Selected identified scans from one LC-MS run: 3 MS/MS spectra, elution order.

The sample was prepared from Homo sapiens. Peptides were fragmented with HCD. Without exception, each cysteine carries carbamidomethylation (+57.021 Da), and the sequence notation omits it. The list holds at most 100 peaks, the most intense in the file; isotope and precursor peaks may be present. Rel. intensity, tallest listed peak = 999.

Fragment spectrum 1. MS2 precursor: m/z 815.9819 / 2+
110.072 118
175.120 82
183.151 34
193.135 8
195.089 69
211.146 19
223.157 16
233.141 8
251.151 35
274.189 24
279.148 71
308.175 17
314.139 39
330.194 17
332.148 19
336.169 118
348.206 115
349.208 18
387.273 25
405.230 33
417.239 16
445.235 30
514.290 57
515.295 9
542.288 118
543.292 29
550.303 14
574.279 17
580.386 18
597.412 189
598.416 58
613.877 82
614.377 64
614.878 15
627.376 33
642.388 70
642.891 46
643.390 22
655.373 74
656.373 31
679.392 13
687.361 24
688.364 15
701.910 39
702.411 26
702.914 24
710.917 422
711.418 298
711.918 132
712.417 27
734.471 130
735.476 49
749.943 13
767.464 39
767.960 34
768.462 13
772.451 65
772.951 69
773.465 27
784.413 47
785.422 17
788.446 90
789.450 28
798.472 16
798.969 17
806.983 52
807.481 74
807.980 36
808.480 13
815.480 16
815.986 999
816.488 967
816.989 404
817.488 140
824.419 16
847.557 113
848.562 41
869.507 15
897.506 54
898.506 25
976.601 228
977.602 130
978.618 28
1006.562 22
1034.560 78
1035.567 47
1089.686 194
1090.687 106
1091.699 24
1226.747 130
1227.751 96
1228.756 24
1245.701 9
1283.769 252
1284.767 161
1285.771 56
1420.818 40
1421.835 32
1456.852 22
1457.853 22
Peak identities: 110.072 -> H immonium, 175.120 -> y1, 183.151 -> a2, 193.135 -> b2-H2O, 195.089 -> internal HG, 211.146 -> b2, 223.157 -> internal IH-CO, 251.151 -> internal IH, 274.189 -> y2, 308.175 -> internal IHG, 330.194 -> b3-H2O, 332.148 -> internal HGH, 348.206 -> b3, 349.208 -> b3 iso1, 387.273 -> y3, 405.230 -> b4, 445.235 -> internal IHGH, 514.290 -> a5, 515.295 -> a5 iso1, 542.288 -> b5, 543.292 -> b5 iso1, 580.386 -> y5-NH3, 597.412 -> y5, 598.416 -> y5 iso1, 613.877 -> y10^2+, 614.377 -> y10^2+ iso1, 614.878 -> y10^2+ iso2, 627.376 -> a6, 642.388 -> y11^2+, 642.891 -> y11^2+ iso1, 643.390 -> y11^2+ iso2, 655.373 -> b6, 656.373 -> b6 iso1, 679.392 -> b12^2+, 701.910 -> y12-H2O^2+, 702.411 -> y12-H2O^2+ iso1, 702.914 -> y12-H2O^2+ iso2, 710.917 -> y12^2+, 711.418 -> y12^2+ iso1, 711.918 -> y12^2+ iso2, 712.417 -> y12^2+ iso3, 734.471 -> y6, 735.476 -> y6 iso1, 767.464 -> y13^2+, 767.960 -> y13^2+ iso1, 768.462 -> y13^2+ iso2, 784.413 -> b7, 785.422 -> b7 iso1, 806.983 -> precursor-H2O^2+, 807.481 -> precursor-NH3^2+, 807.980 -> precursor-NH3^2+ iso1, 808.480 -> precursor-NH3^2+ iso2, 815.986 -> precursor^2+, 816.488 -> precursor^2+ iso1, 816.989 -> precursor^2+ iso2, 817.488 -> precursor^2+ iso3, 847.557 -> y7, 848.562 -> y7 iso1, 869.507 -> a8, 897.506 -> b8, 898.506 -> b8 iso1, 976.601 -> y8, 977.602 -> y8 iso1, 1006.562 -> a9, 1034.560 -> b9, 1035.567 -> b9 iso1, 1089.686 -> y9, 1090.687 -> y9 iso1, 1091.699 -> y9 iso2, 1226.747 -> y10, 1227.751 -> y10 iso1, 1228.756 -> y10 iso2, 1283.769 -> y11, 1284.767 -> y11 iso1, 1285.771 -> y11 iso2, 1420.818 -> y12, 1456.852 -> b13, 1457.853 -> b13 iso1
Likeliest peptide: PIHGHIELHPLLVR
Confidence in the match: very strong

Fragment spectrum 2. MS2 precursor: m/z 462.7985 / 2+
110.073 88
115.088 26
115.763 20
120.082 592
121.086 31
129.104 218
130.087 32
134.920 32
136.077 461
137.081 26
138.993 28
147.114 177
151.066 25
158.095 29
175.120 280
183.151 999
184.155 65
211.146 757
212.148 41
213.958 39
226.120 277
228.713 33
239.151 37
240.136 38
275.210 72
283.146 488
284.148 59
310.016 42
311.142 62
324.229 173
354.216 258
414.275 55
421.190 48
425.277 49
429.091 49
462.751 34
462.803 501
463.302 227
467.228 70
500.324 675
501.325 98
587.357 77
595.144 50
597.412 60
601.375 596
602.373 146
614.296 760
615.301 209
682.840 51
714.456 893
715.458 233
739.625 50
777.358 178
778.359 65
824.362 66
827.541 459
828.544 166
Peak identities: 129.104 -> y1-H2O, 130.087 -> y1-NH3, 147.114 -> y1, 183.151 -> a2, 184.155 -> a2 iso1, 211.146 -> b2, 212.148 -> b2 iso1, 226.120 -> internal PQ, 275.210 -> y2, 324.229 -> b3, 354.216 -> internal PQK, 414.275 -> y7^2+, 425.277 -> b4, 462.803 -> precursor^2+, 463.302 -> precursor^2+ iso1, 500.324 -> y4, 501.325 -> y4 iso1, 601.375 -> y5, 602.373 -> y5 iso1, 714.456 -> y6, 715.458 -> y6 iso1, 827.541 -> y7, 828.544 -> y7 iso1
Likeliest peptide: PLITPQKK
Confidence in the match: very strong

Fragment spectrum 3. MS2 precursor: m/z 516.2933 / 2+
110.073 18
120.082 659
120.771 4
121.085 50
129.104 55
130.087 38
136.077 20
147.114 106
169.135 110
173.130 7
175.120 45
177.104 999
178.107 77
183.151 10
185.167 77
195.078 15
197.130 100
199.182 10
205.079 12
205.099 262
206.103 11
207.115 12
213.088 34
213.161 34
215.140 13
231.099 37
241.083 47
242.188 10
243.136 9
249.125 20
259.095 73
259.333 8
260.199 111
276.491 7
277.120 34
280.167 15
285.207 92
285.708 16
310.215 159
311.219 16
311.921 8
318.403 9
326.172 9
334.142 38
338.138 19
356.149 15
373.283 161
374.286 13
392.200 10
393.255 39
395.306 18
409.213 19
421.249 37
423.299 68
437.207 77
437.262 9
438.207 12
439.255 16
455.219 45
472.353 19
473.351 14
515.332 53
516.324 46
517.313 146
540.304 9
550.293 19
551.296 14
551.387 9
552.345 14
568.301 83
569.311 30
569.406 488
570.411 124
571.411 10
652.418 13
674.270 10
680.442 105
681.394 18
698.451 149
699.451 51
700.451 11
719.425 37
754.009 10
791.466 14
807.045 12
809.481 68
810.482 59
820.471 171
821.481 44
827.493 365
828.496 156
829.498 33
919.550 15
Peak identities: 120.082 -> F immonium, 121.085 -> F immonium iso1, 129.104 -> y1-H2O, 130.087 -> y1-NH3, 147.114 -> y1, 169.135 -> internal PV-CO, 177.104 -> a2, 178.107 -> a2 iso1, 185.167 -> internal VL-CO, 197.130 -> internal PV, 205.099 -> b2, 206.103 -> b2 iso1, 213.161 -> internal VL, 231.099 -> internal EE-CO, 241.083 -> internal EE-H2O, 242.188 -> y2-H2O, 249.125 -> internal FE-CO, 259.095 -> internal EE, 260.199 -> y2, 277.120 -> internal FE, 285.207 -> y5^2+, 285.708 -> y5^2+ iso1, 310.215 -> internal PVL, 311.219 -> internal PVL iso1, 326.172 -> internal EPV, 334.142 -> b3, 338.138 -> internal EEP-H2O, 356.149 -> internal EEP, 373.283 -> y3, 374.286 -> y3 iso1, 423.299 -> internal PVLL, 439.255 -> internal EPVL, 455.219 -> internal EEPV, 472.353 -> y4, 569.406 -> y5, 570.411 -> y5 iso1, 571.411 -> y5 iso2, 680.442 -> y6-H2O, 698.451 -> y6, 699.451 -> y6 iso1, 700.451 -> y6 iso2, 809.481 -> y7-H2O, 810.482 -> y7-H2O iso1, 827.493 -> y7, 828.496 -> y7 iso1, 829.498 -> y7 iso2
Likeliest peptide: GFEEPVLLK
Confidence in the match: very strong